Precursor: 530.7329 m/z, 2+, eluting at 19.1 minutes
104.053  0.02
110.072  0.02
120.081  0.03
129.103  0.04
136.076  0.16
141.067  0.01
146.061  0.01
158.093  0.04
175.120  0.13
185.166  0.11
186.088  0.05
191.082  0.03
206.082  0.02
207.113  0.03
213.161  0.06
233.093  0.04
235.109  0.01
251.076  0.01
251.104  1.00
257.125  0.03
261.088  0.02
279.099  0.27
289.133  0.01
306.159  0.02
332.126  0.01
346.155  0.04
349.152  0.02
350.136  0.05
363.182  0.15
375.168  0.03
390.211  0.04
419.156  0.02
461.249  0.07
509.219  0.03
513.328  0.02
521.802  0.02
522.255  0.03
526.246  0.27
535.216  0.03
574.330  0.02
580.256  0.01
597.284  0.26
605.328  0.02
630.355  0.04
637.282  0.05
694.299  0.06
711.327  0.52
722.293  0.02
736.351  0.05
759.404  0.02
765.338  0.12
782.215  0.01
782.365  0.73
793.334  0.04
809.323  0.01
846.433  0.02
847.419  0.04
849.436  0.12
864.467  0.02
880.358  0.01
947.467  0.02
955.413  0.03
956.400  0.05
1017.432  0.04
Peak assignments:
251.104	a2
782.365	y7
711.327	y6
526.246	y4
279.099	b2
597.284	y5
136.076	immonium Y
363.182	y3
175.120	y1
765.338	y7-NH3
694.299	y6-NH3
350.136	b3
186.088	internal AN
158.093	y1-NH3
346.155	y3-NH3
509.219	y4-NH3
535.216	b5
207.113	internal YA-CO
257.125	internal ANA
104.053	immonium M
349.152	internal YAN
261.088	b2-H2O
306.159	y2
235.109	internal YA
332.126	b3-H2O
289.133	y2-NH3
580.256	y5-NH3
Match: DYANAYGMR [near certain, 99%]
Modifications: none; Molecular formula: C45H65N13O15S; Calculated mass: 1059.4444 Da; Mass error: +6.5 ppm; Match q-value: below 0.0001; From protein: UDP-glucose 4-epimerase (galE, Q72CC3); Residues: 160-168; Precursor neutral mass: 1059.451 Da; Residues the ladder does not order: D1-Y2
Probably co-isolated: TSVDHGTGFDIAGTGR, 3+, precursor 530.92. Ions: y4 390.211, y5 461.249, y6 574.330, b10 1017.432

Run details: Species in the dataset: Nitratidesulfovibrio vulgaris str. Hildenborough and Methanococcus maripaludis S2. Experimental condition: material: whole cells; medium: CCMA medium, anaerobic, 37 °C; time: stationary phase. Digestion protease: trypsin. Spectra were recorded on Orbitrap Exploris 480 using HCD fragmentation.